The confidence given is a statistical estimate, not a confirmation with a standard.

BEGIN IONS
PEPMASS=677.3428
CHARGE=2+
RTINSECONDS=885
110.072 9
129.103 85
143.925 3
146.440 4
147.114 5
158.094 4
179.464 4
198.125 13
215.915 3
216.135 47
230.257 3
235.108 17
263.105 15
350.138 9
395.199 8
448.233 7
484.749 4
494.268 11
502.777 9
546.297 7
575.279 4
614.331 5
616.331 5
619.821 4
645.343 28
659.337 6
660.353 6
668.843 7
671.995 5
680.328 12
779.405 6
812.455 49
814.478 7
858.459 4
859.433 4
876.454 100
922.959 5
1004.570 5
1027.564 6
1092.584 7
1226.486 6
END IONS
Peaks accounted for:
ion	m/z
y1-H2O	129.103
y1	147.114
a2	235.108
b2	263.105
b3	350.138
y3	395.199
y4	494.268
y9 2+	502.777
y10 2+	546.297
b5	575.279
y6-CH4SO	616.331
y11 2+	619.821
precursor-CH4SO 2+	645.343
y6	680.328
y7	779.405
y8-CH4SO	812.455
y8-NH3	859.433
y8	876.454
Possible sequences:
#1 DFSKPVGEVM[Oxidation]TK (prob. 99%)
Modified residues: oxidation on M10
Molecular formula: C59H96N14O20S
Calculated monoisotopic mass: 1352.6646 Da
Bond coverage: 9 of 11
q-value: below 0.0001
Measured neutral mass: 1352.671 Da
Order not shown by the fragments: G7-E8, M10-T11

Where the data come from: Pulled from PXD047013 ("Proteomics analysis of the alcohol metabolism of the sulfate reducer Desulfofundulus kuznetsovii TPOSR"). The sample comes from Desulfofundulus sp. TPOSR. Experimental condition: strain: TPOSR (DSM 110707); genome: GCF_011393055.1; material: cells; treatment: lactate (20 mM) as electron donor; time: mid-exponential phase. The proteins had been digested by trypsin. Acquisition: HCD on Orbitrap Exploris 480.